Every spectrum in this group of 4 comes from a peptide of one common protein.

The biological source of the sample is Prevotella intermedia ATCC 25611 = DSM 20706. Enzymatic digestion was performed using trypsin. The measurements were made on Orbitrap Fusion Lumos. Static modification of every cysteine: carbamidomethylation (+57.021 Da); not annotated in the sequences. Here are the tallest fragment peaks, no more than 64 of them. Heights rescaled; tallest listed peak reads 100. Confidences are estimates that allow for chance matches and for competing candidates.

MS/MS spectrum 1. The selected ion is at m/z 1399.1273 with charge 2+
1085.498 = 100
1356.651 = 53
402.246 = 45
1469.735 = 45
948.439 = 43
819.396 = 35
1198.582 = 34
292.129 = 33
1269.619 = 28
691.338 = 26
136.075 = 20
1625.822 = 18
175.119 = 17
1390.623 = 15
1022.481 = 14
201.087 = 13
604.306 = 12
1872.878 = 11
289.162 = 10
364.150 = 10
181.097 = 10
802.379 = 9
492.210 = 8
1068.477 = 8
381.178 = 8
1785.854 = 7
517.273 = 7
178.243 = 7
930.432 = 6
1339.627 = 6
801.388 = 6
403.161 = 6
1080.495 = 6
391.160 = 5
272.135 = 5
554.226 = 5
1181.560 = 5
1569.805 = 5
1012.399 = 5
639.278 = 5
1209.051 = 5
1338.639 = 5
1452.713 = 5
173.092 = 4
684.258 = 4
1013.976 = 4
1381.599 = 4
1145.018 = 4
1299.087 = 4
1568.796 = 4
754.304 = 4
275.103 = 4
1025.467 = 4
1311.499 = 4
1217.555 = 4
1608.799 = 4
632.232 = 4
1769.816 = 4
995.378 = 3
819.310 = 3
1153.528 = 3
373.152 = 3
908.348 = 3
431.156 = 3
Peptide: AEYQFDGNSCGVLSAIHEQSSDINR
Estimated probability: 99%
Other candidates: none found
What each peak is: imm. Y (136.075) | a2+ (173.092) | y1+ (175.119) | b2+ (201.087) | y2-NH3+ (272.135) | y2+ (289.162) | int(YQ) (292.129) | b3+ (364.150) | int(QFD) (391.160) | y3+ (402.246) | b4+ (492.210) | y4+ (517.273) | int(YQFD) (554.226) | y5+ (604.306) | b5+ (639.278) | y6+ (691.338) | b6+ (754.304) | y7-H2O+ (801.388) | y7+ (819.396) | b8-NH3+ (908.348) | y8-H2O+ (930.432) | y8+ (948.439) | b9-NH3+ (995.378) | b9+ (1012.399) | y19-NH3++ (1013.976) | y19++ (1022.481) | y9-NH3+ (1068.477) | y9+ (1085.498) | y21-NH3++ (1145.018) | y21++ (1153.528) | y10-NH3+ (1181.560) | y10+ (1198.582) | y22-NH3++ (1209.051) | y22++ (1217.555) | y11+ (1269.619) | y23++ (1299.087) | b12-NH3+ (1311.499) | y12-H2O+ (1338.639) | y12-NH3+ (1339.627) | y12+ (1356.651) | p-NH3++ (1390.623) | y13-NH3+ (1452.713) | y13+ (1469.735) | y14+ (1568.796) | y14+ 13C (1569.805) | y15-NH3+ (1608.799) | y15+ (1625.822) | y16+ (1785.854) | y17+ (1872.878)

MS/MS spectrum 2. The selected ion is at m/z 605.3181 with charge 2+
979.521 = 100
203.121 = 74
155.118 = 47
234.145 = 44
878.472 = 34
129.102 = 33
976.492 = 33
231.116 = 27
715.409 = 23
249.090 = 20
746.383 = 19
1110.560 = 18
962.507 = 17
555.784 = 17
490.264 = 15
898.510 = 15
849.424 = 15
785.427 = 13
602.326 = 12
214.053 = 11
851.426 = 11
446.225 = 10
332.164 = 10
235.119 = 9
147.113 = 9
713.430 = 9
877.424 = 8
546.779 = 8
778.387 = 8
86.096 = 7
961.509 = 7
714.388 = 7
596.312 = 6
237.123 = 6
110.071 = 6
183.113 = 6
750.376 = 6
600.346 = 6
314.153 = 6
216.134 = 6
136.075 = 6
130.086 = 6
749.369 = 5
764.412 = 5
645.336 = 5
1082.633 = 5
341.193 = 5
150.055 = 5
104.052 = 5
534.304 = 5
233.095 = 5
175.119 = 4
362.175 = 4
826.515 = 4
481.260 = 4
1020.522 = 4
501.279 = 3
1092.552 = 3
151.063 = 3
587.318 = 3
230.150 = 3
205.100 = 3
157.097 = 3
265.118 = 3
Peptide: VMTYLRPDSK
Estimated probability: 99%
Other candidates: none found
What each peak is: imm. L/I (86.096) | imm. M (104.052) | y1-H2O+ (129.102) | y1-NH3+ (130.086) | imm. Y (136.075) | y1+ (147.113) | a2+ (203.121) | int(MT-CO) (205.100) | y2-H2O+ (216.134) | b2+ (231.116) | int(MT) (233.095) | y2+ (234.145) | int(TY-CO) (237.123) | int(TY) (265.118) | b3-H2O+ (314.153) | b3+ (332.164) | y4+ (446.225) | y8-H2O++ (481.260) | y8++ (490.264) | int(TYLR) (534.304) | y9-H2O++ (546.779) | y9++ (555.784) | p-H2O++ (596.312) | y5+ (602.326) | y6+ (715.409) | b6+ (764.412) | y7+ (878.472) | y8-H2O+ (961.509) | b8+ (976.492) | y8+ (979.521) | y9-H2O+ (1092.552) | y9+ (1110.560)
Probable second peptide in the scan: TM[Oxidation]IATM[Oxidation]LNQR (2+), giving y1+ (175.119) | b2+ (249.090) | b3+ (362.175) | y6+ (778.387) | y7+ (849.424) | y8+ (962.507)

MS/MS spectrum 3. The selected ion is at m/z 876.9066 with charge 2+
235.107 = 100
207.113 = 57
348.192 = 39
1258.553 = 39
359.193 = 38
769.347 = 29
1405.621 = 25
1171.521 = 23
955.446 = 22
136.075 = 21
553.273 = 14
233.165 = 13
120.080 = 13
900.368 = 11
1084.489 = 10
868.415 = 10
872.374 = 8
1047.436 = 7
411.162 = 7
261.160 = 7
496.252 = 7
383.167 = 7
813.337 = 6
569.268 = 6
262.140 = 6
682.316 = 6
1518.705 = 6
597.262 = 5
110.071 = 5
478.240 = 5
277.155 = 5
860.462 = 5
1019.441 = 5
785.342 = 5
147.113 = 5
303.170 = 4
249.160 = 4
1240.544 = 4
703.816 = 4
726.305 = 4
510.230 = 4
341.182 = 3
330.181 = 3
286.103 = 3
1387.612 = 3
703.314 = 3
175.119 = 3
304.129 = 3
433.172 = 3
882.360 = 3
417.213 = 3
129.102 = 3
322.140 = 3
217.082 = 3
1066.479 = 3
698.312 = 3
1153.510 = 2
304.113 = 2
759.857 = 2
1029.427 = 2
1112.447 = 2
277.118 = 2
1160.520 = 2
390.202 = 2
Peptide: AYLFSSESVSEGHPDK
Estimated probability: 99%
Other candidates: none found
What each peak is: imm. H (110.071) | imm. F (120.080) | y1-H2O+ (129.102) | imm. Y (136.075) | y1+ (147.113) | a2+ (207.113) | int(SE) (217.082) | int(LF-CO) (233.165) | b2+ (235.107) | int(YL-CO) (249.160) | int(LF) (261.160) | y2+ (262.140) | int(YL) (277.155) | int(SSE-H2O) (286.103) | int(SSE) (304.113) | int(FSS-H2O) (304.129) | int(FSS) (322.140) | b3-H2O+ (330.181) | y3-H2O+ (341.182) | b3+ (348.192) | y3+ (359.193) | int(SEGH) (411.162) | y4-H2O+ (478.240) | y4+ (496.252) | y5+ (553.273) | y6+ (682.316) | y13++ (703.314) | y13++ 13C (703.816) | y14++ (759.857) | y7+ (769.347) | y8+ (868.415) | y9+ (955.446) | y10-H2O+ (1066.479) | y10+ (1084.489) | y11-H2O+ (1153.510) | y11+ (1171.521) | y12-H2O+ (1240.544) | y12+ (1258.553) | y13-H2O+ (1387.612) | y13+ (1405.621) | y14+ (1518.705)

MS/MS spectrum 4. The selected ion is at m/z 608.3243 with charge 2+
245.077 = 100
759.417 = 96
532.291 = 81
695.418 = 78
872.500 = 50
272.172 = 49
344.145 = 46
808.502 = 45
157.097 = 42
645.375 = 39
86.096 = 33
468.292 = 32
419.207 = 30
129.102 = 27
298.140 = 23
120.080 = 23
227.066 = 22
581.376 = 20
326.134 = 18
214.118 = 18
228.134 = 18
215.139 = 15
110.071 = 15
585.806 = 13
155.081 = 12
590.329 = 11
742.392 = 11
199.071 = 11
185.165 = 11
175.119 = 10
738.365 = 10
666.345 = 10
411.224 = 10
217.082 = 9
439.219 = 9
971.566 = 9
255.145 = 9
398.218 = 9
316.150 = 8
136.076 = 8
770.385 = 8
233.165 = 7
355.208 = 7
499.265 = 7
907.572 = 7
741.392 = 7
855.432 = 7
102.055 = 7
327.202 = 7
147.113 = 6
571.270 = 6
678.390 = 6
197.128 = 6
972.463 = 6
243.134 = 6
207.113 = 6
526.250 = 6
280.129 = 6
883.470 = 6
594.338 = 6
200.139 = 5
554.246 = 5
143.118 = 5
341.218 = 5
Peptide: EDVLNILM[Oxidation]PR
Estimated probability: 99%
Other candidates: none found
What each peak is: imm. L/I (86.096) | a1+ (102.055) | y1+ (175.119) | int(LN-CO) (200.139) | a2+ (217.082) | b2-H2O+ (227.066) | int(LN) (228.134) | b2+ (245.077) | y2-NH3+ (255.145) | y2+ (272.172) | a3+ (316.150) | b3-H2O+ (326.134) | int(VLN) (327.202) | int(LNI) (341.218) | b3+ (344.145) | y3-CH4SO+ (355.208) | y3+ (419.207) | b4-H2O+ (439.219) | y4-CH4SO+ (468.292) | y4+ (532.291) | b5-NH3+ (554.246) | b5+ (571.270) | y5-CH4SO+ (581.376) | y5+ (645.375) | b6-H2O+ (666.345) | y6-CH4SO+ (695.418) | y6-NH3+ (742.392) | y6+ (759.417) | y7-CH4SO+ (808.502) | y7+ (872.500) | y8-CH4SO+ (907.572) | y8+ (971.566)

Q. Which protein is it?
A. S-adenosylmethionine synthase (metK, A0A1P8JIW5).

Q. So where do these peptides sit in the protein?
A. AYLFSSESVSEGHPDK (2-17), AEYQFDGNSCGVLSAIHEQSSDINR (80-104), VMTYLRPDSK (157-166), EDVLNILMPR (218-227).

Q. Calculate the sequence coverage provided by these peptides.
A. 14% of the protein: 61 of 430 residues.